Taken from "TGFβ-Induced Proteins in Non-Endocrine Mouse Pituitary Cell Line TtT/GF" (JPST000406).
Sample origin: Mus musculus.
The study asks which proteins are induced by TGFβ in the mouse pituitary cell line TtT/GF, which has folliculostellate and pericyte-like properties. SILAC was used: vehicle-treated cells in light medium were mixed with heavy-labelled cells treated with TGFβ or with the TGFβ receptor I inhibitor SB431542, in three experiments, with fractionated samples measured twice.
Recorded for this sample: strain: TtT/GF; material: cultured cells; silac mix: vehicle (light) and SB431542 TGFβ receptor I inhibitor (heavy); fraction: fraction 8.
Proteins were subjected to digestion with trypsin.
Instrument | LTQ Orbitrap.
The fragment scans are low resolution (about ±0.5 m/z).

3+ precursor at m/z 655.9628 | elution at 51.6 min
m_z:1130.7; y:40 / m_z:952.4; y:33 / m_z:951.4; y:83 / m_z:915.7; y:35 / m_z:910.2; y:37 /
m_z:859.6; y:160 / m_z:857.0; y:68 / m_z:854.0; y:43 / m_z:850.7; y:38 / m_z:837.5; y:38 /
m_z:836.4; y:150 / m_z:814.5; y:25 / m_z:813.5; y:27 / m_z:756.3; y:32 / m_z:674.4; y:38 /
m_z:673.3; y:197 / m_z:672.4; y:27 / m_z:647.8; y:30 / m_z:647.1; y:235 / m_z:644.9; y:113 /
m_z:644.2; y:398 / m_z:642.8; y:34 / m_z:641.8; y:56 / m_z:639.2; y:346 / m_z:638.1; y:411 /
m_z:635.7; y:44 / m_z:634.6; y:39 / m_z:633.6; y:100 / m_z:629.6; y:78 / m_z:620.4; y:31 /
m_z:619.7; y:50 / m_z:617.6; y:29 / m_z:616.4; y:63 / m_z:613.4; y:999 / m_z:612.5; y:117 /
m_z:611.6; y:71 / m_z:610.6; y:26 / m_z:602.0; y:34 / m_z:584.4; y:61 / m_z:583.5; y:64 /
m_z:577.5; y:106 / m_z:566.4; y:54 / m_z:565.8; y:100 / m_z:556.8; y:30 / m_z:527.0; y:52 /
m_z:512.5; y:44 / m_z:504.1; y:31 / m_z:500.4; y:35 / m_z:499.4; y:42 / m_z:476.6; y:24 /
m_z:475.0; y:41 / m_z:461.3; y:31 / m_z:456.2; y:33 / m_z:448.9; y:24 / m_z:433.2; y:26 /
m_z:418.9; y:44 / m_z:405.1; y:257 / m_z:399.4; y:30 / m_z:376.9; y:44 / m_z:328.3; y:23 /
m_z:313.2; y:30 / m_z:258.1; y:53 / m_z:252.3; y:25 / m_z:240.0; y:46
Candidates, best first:
* FTIGHAWTTDYGC[+57.0215]SDTK[+6.0201]	very strong
Modified residues: carbamidomethylation on C13 and a heavy SILAC label on K17
Calculated monoisotopic mass: 1964.8670 Da
Mass error: -0.2 ppm
Intensity explained: 25%
Protein match: Prolyl endopeptidase (Prep, Q9QUR6)
Taxon: Mus musculus
Stretches of unproven order: I3-W7, S14-D15, T16-K17
Labelled peaks:
* 456.2 = y_4
* 616.4 = y_5
* 673.3 = y_6
* 836.4 = y_7
* 951.4 = y_8
* 527.0 = y_9(2+)
* 577.5 = y_10(2+)
* 859.6 = y_15(2+)
* 910.2 = y_16(2+)
* 813.5 = b_7
* 1130.7 = b_10
* 565.8 = b_10(2+)
* 647.1 = b_11(2+)
* 857.0 = b_15(2+)
* 674.4 = y_6 13C
* 837.5 = y_7 13C
* 952.4 = y_8 13C